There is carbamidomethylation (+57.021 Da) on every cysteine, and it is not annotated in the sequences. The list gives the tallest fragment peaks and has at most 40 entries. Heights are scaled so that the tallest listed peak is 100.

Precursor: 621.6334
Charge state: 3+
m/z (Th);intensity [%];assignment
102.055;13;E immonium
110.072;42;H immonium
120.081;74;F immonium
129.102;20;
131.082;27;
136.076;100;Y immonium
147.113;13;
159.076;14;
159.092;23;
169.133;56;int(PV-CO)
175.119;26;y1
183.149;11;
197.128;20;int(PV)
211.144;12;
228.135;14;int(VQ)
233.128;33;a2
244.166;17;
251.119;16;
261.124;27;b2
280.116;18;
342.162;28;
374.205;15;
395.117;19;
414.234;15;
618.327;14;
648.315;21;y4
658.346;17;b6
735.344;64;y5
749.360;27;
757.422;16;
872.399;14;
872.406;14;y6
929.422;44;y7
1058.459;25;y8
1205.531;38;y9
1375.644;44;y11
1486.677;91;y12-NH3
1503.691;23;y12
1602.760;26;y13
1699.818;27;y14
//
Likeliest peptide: YPVQGLFEGHSYYFR
Certainty: near certain, 99%
PTMs: none; Molecular formula: C90H119N21O23; Precursor mass error: -0.2 ppm; Intensity explained: 72%; Source protein: Myomesin-2 isoform X1 (myom2b, A0AC58H3X5); Residues: 399-413; Measured neutral mass: 1861.878 Da

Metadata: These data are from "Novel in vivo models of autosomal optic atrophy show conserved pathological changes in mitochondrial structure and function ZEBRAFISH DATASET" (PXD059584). Sample organism: Danio rerio. Recorded for this sample: material: larval heads. The protease here was trypsin. The mass spectrometer was Q Exactive. Multiply charged fragments may be listed at their singly charged m/z, since the data were charge-deconvoluted.